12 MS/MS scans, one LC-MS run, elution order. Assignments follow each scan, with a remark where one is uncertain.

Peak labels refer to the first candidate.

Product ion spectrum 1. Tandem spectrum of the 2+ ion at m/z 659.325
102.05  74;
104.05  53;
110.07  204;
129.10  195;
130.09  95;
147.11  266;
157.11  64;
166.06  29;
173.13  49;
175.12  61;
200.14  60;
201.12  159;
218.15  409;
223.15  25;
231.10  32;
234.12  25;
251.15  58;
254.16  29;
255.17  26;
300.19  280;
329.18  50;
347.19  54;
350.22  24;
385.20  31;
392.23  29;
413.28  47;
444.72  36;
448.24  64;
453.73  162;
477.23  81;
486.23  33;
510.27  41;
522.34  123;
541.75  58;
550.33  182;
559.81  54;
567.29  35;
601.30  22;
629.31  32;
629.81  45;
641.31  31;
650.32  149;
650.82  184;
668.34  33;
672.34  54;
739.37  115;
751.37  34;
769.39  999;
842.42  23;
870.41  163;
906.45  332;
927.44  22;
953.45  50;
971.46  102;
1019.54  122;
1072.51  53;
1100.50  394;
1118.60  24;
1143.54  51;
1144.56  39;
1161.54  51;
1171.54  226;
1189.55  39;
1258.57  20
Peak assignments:
147.11  y(1) +K
218.15  y(2) +A
347.19  y(3) +E
448.24  y(4) +T
650.32  y(6) +AM
751.37  y(7) +T
1161.54  y(11)
254.16  b(2) +RP
567.29  b(5) +SPE
668.34  b(6) +T
739.37  b(7) +A
870.41  b(8) +M
971.46  b(9) +T
486.23  b(9)++
1100.50  b(10) +E
1171.54  b(11) +A
129.10  y(1)-H2O
130.09  y(1)-NH3
200.14  y(2)-H2O
201.12  y(2)-NH3
329.18  y(3)-H2O
1143.54  y(11)-H2O
953.45  b(9)-H2O
477.23  b(9)-H2O++
541.75  b(10)-H2O++
842.42  a(8)
1072.51  a(10)
650.82  prec-NH3++
231.10  int. ET
102.05  Imm-E
104.05  Imm-M
Call: RPSPETAMTEAK
How sure: very high, 99%
PTMs: none

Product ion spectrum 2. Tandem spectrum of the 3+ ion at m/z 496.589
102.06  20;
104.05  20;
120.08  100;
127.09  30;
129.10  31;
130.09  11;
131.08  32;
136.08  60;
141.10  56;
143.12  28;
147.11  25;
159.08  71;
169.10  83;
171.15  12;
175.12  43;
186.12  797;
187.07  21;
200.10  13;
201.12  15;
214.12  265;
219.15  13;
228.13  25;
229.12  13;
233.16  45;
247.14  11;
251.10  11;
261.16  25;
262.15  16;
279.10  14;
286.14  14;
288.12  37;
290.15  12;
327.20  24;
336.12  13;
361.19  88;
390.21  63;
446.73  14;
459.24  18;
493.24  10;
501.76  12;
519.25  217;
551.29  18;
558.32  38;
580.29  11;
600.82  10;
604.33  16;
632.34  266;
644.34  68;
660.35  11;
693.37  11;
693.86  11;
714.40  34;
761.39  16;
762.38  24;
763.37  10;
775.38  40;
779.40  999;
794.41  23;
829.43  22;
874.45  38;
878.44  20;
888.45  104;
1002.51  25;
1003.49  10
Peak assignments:
175.12  y(1) +R
290.15  y(2) +D
644.34  y(5) +PKE
775.38  y(6) +M
874.45  y(7) +V
1002.51  y(8) +Q
501.76  y(8)++
551.29  y(9)++ +V
600.82  y(10)++ +V
693.86  y(12)++ +GE
159.08  b(2) +TG
288.12  b(3) +E
493.24  y(8)-NH3++
131.08  a(2)
102.06  Imm-E
104.05  Imm-M
Call: TGEVVQVMPKEDR
How sure: high, 90%
PTMs: none
Likely co-fragmented peptide: NVFIEQSR (2+, m/z 496.76): b(2) 214.12, y(2) 262.15, b(3) 361.19, y(3) 390.21, y(4) 519.25, y(5) 632.34, y(6) 779.40

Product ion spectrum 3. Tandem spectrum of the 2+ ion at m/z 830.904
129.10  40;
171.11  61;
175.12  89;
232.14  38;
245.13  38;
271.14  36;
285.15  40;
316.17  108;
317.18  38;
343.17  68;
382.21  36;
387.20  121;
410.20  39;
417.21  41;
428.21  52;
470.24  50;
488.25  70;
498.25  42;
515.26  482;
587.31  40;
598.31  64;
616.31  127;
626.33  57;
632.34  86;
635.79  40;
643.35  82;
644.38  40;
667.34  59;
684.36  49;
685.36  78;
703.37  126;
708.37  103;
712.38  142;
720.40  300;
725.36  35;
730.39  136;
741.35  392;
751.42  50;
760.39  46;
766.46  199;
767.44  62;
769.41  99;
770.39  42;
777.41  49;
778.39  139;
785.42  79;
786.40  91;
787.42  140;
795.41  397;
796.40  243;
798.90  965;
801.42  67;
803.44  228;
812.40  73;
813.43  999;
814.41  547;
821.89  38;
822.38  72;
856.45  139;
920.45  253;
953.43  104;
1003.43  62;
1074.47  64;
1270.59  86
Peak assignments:
175.12  y(1) +R
708.37  y(6)
920.45  y(8) +PD
343.17  b(3) +RGE
626.33  b(6) +PVS
741.35  b(7) +D
953.43  b(9) +PD
856.45  y(8)-CH4SO
798.90  prec-CH4SO++
822.38  prec-NH3++
Call: RGEPVSDPDSIVSM[Oxidation]R
How sure: high, 90%
PTMs: oxidation on M14

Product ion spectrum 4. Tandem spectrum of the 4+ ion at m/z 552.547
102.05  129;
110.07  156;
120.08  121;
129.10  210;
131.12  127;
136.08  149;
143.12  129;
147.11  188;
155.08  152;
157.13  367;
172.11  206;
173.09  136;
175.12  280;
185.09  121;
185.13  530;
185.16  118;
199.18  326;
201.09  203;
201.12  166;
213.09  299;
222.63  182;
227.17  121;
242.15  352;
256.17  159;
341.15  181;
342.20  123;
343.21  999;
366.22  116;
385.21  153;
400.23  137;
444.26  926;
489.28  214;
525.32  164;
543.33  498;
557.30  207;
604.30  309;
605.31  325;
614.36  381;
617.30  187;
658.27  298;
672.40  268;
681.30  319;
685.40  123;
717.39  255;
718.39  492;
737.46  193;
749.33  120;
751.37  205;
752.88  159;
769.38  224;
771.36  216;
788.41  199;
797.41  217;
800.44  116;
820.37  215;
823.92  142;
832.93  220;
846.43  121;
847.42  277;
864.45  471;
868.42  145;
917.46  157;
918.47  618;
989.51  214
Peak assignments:
175.12  y(1) +R
343.21  y(3) +PA
172.11  y(3)++
444.26  y(4) +T
222.63  y(4)++
543.33  y(5) +V
614.36  y(6) +A
685.40  y(7) +A
227.17  b(2) +LL
342.20  b(3) +D
797.41  b(15)++
832.93  b(16)++ +A
525.32  y(5)-H2O
385.21  y(8)-NH3++
868.42  y(17)-NH3++
752.88  b(14)-H2O++
788.41  b(15)-H2O++
823.92  b(16)-H2O++
199.18  a(2)
242.15  int. AAV
102.05  Imm-E
110.07  Imm-H
Call: LLDIHTGKTPESETAAVTPAR
How sure: high, 90%
PTMs: none

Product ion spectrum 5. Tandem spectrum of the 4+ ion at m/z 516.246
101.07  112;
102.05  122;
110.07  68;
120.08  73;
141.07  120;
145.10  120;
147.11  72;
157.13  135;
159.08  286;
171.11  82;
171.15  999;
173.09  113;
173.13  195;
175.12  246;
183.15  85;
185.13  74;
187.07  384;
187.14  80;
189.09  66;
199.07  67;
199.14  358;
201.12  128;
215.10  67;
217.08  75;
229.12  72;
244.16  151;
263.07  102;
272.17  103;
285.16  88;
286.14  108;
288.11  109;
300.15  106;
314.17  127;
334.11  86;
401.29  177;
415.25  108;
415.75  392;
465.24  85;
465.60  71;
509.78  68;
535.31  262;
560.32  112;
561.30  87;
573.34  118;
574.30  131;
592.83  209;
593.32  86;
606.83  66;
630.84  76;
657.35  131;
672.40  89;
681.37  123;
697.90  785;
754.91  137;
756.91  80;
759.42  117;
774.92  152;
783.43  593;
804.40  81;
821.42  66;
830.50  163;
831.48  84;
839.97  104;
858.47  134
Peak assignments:
175.12  y(1) +R
272.17  y(2) +P
606.83  y(11)++
657.35  y(12)++ +T
756.91  y(14)++ +AQ
821.42  y(15)++ +E
263.07  b(2) +M[Oxidation]D
334.11  b(3) +A
199.07  b(2)-CH4SO
101.07  Imm-Q
102.05  Imm-E
110.07  Imm-H
120.08  Imm-F
Call: M[Oxidation]DASEAQTDAHSFAALKPR
How sure: high, 90%
PTMs: oxidation on M1

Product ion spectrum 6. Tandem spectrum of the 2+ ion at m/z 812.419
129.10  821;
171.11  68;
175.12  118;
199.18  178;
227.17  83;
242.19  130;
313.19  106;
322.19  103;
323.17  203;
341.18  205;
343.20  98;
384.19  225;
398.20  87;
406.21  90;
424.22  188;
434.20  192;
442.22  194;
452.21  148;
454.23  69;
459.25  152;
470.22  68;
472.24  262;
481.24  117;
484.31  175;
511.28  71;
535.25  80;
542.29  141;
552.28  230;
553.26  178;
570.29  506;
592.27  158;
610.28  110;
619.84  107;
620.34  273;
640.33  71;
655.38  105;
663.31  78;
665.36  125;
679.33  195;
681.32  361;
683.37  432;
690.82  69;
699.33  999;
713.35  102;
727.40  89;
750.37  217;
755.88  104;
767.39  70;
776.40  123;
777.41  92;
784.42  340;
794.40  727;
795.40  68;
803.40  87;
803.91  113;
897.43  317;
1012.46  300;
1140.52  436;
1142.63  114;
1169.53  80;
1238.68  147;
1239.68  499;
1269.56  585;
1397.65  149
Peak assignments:
175.12  y(1) +R
322.19  y(2) +F
459.25  y(3) +H
679.33  y(5) +GY
750.37  y(6) +A
897.43  y(7) +F
1012.46  y(8) +D
1140.52  y(9) +Q
1269.56  y(10) +E
1397.65  y(11) +K
699.33  y(11)++
755.88  y(12)++ +L
227.17  b(2) +LL
484.31  b(4) +KE
727.40  b(6) +QD
442.22  y(3)-NH3
690.82  y(11)-NH3++
199.18  a(2)
803.40  prec-H2O++
803.91  prec-NH3++
Call: LLKEQDFAGYHFR
How sure: very high, 99%
PTMs: none

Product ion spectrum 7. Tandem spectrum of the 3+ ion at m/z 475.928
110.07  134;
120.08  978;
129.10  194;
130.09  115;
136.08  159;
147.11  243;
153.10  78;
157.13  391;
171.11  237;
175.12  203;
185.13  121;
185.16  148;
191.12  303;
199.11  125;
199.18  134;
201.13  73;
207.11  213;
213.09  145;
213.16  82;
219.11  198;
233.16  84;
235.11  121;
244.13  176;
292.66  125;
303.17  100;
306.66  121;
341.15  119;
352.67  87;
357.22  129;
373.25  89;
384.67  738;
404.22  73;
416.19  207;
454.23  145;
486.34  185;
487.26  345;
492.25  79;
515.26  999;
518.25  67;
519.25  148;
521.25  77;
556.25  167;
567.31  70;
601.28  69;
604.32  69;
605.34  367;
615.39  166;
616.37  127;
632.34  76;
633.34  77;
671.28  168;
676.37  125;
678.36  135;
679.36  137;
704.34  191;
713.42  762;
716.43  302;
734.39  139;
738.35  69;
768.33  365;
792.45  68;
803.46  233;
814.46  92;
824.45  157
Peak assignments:
147.11  y(1) +K
616.37  y(5)
713.42  y(6) +P
357.22  y(6)++
814.46  y(7) +T
416.19  b(4)
515.26  b(5) +V
306.66  b(6)++ +P
129.10  y(1)-H2O
130.09  y(1)-NH3
518.25  b(10)-H2O++
487.26  a(5)
341.15  int. PQD
454.23  int. PQDI
567.31  int. PQDII
Call: SRDGVPTPQDIIK
How sure: very high, 99%
PTMs: none
Likely co-fragmented peptide: LGGHDVVILDTAGR (3+, m/z 474.93): b(2) 171.11, y(1) 175.12, y(4) 404.22, y(5) 519.25, y(6) 632.34, b(7) 678.36

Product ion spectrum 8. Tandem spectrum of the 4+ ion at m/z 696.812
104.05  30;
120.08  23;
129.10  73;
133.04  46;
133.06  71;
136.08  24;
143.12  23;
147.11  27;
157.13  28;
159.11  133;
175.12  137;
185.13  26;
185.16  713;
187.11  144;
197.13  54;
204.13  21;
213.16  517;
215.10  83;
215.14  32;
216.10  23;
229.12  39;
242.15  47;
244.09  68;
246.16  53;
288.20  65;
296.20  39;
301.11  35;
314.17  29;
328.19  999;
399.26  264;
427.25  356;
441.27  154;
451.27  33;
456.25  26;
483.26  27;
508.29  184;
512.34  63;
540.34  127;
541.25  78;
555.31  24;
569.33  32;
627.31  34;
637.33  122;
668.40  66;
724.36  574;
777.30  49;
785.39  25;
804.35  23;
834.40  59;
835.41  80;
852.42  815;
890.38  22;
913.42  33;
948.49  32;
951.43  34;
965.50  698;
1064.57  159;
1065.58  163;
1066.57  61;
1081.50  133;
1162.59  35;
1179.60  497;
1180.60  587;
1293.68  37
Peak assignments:
175.12  y(1) +R
246.16  y(2) +A
777.30  y(7)
890.38  y(8) +I
244.09  b(2) +DQ
301.11  b(3) +G
1081.50  b(20)-H2O++
104.05  Imm-M
120.08  Imm-F
Call: DQGFMM[Oxidation]GFGIDPKDPNKIGDEDDAR
How sure: low, 45%
Could also be: DQGFM[Oxidation]MGFGIDPKDPNKIGDEDDAR (low, 45%)
Likely co-fragmented peptide: VLDVLQSEGYIR (2+, m/z 696.38): b(2) 213.16, y(2) 288.20, b(3) 328.19, b(4) 427.25, y(3) 451.27, y(4) 508.29, b(5) 540.34, y(5) 637.33, b(6) 668.40, y(6) 724.36, y(7) 852.42, y(8) 965.50, y(9) 1064.57, y(10) 1179.60

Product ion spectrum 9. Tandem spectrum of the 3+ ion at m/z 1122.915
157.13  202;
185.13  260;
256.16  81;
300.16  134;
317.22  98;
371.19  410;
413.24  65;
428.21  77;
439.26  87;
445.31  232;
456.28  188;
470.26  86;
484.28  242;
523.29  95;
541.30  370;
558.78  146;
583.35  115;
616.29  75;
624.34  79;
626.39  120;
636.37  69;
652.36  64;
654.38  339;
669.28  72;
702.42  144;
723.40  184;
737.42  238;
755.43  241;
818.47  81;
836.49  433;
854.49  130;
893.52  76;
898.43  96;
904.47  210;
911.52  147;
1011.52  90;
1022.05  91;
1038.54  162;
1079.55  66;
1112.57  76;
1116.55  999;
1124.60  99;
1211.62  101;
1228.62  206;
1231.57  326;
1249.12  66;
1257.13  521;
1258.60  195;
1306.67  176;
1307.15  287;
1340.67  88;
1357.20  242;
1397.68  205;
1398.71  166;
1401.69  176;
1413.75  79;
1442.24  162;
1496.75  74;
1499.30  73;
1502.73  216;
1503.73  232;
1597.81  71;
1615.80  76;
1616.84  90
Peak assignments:
317.22  y(3) +GIK
445.31  y(4) +K
702.42  y(7) +AAD
904.47  y(9) +SD
1116.55  y(11) +PD
558.78  y(11)++
1231.57  y(12) +D
616.29  y(12)++
1401.69  y(14) +GI
1502.73  y(15) +T
1615.80  y(16) +I
1228.62  y(25)++
1257.13  y(26)++ +G
1306.67  y(27)++ +V
1357.20  y(28)++ +T
1413.75  y(29)++ +L
1442.24  y(30)++ +G
185.13  b(2) +AL
256.16  b(3) +A
371.19  b(4) +D
484.28  b(5) +L
541.30  b(6) +G
654.38  b(7) +L
755.43  b(8) +T
854.49  b(9) +V
911.52  b(10) +G
1597.81  y(16)-H2O
523.29  b(6)-H2O
636.37  b(7)-H2O
737.42  b(8)-H2O
836.49  b(9)-H2O
893.52  b(10)-H2O
157.13  a(2)
456.28  a(5)
626.39  a(7)
300.16  int. LAD
413.24  int. LADL
1503.73  y(15) isotope
Call: ALADLGLTVGPSDDGKGLAITGIDPDSDAADKGIK
How sure: very high, 99%
PTMs: none

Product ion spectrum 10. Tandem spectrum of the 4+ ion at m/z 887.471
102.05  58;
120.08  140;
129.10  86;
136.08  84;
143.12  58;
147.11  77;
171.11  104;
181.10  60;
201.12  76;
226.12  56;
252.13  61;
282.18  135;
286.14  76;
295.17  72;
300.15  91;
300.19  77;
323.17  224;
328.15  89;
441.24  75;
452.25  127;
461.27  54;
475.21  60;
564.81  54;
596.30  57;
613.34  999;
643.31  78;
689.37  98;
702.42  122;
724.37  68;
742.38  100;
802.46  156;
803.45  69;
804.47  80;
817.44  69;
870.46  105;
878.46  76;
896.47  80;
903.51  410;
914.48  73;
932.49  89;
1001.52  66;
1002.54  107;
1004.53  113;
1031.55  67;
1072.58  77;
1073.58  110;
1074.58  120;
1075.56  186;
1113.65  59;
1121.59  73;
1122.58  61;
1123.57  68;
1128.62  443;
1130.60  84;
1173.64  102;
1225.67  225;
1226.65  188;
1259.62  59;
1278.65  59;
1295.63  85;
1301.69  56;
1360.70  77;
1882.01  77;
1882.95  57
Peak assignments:
903.51  y(8)
452.25  y(8)++
1031.55  y(10) +GA
1128.62  y(11) +P
564.81  y(11)++
1225.67  y(12) +P
613.34  y(12)++
878.46  y(24)+++
201.12  b(2) +IS
300.19  b(3) +V
914.48  b(9)
282.18  b(3)-H2O
896.47  b(9)-H2O
932.49  b(17)-H2O++
1278.65  b(24)-NH3++
226.12  int. PGA
252.13  int. PPG
286.14  int. IDG
323.17  int. PPGA
328.15  int. PTE
441.24  int. PTEI
475.21  int. FPTE
102.05  Imm-E
120.08  Imm-F
136.08  Imm-Y
Call: ISVIDGETVLYSEVTKFPTEIPPGAPGTQVVFR
How sure: high, 90%
PTMs: none

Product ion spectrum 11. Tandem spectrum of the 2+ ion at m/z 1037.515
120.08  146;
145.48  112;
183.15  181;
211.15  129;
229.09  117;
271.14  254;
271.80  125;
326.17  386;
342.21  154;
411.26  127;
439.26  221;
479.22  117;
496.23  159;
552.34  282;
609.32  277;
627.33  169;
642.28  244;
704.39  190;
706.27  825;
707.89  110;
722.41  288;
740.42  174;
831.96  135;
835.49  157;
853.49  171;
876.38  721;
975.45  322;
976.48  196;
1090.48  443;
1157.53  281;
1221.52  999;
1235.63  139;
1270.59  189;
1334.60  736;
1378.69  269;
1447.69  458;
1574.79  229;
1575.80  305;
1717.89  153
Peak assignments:
706.27  y(6)
876.38  y(8) +GL
975.45  y(9) +V
1090.48  y(10) +D
1221.52  y(11) +M
1334.60  y(12) +I
1447.69  y(13) +L
627.33  b(6)
740.42  b(7) +L
853.49  b(8) +I
642.28  y(6)-CH4SO
479.22  y(9)-H2O++
1157.53  y(11)-CH4SO
496.23  b(5)-H2O
609.32  b(6)-H2O
722.41  b(7)-H2O
835.49  b(8)-H2O
326.17  int. PID
439.26  int. PIDL
552.34  int. PIDLL
Call: STPIDLLIMDVGLPDM[Oxidation]DGR
How sure: high, 90%
PTMs: oxidation on M16

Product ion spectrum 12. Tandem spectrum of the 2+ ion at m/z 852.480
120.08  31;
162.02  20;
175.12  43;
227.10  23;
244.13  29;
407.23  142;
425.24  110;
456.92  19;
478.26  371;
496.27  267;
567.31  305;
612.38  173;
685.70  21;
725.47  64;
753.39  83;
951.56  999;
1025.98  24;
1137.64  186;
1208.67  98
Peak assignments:
175.12  y(1) +R
612.38  y(6)
725.47  y(7) +I
951.56  y(9) +PE
1137.64  y(10) +W
1208.67  y(11) +A
425.24  b(4)
496.27  b(5) +A
567.31  b(6) +A
753.39  b(7) +W
407.23  b(4)-H2O
478.26  b(5)-H2O
227.10  int. PE
244.13  int. TAA
Call: [Gln->pyro-Glu]-QVLTAAWPEIPAGIVR
How sure: high, 90%
PTMs: cyclisation to pyroglutamate on the N-terminus

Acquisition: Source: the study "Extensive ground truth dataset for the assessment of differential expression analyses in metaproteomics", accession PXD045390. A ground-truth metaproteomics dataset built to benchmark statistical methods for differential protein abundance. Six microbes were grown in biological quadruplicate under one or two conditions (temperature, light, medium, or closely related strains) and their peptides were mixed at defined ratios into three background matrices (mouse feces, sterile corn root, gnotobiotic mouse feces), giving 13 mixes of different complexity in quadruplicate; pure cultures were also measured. Enzyme: trypsin. Setup: Orbitrap Exploris 480, HCD.